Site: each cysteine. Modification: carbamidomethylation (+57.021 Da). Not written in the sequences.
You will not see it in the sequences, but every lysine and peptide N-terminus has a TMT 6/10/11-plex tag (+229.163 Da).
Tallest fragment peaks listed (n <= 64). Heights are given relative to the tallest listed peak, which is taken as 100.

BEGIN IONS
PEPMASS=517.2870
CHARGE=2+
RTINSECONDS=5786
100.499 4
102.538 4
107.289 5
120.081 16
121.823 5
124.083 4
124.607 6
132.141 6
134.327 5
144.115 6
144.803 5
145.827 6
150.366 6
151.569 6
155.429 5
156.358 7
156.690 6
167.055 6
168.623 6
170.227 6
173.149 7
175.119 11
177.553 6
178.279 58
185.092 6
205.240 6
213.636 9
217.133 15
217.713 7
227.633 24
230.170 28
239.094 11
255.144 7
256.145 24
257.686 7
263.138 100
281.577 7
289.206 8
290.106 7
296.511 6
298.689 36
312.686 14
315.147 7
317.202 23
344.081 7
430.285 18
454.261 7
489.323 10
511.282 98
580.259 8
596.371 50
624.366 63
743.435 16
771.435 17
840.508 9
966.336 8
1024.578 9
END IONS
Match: SHGIFPF (fairly high)
Mass error: -0.1 ppm; Share of listed intensity explained: 51%; Bonds covered: 5 of 6; Neutral mass: 1032.559 Da; Cleavage: one end was not made by the enzyme
Peak assignments:
  263.138 y(2)
  511.282 b(3)
  624.366 b(4)
  596.371 a(4)
  230.170 tag ion
  317.202 b(1)
  771.435 b(5)
  120.081 immonium F
  743.435 a(5)
  312.686 b(4)++
  289.206 a(1)
  454.261 b(2)

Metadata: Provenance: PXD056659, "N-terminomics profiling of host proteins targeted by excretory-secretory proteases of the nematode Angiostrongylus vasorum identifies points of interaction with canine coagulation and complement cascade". The study covers Canis lupus familiaris and Angiostrongylus vasorum. Experimental condition: material: plasma (citrate); health: healthy; tmt channels: Angiostrongylus vasorum ESP-treated and PBS control, 5 dogs each; extract: post-polymer N-terminal peptides (TAILS). Enzyme: trypsin. Instrument used: Orbitrap Fusion Lumos. Fragmentation used: HCD.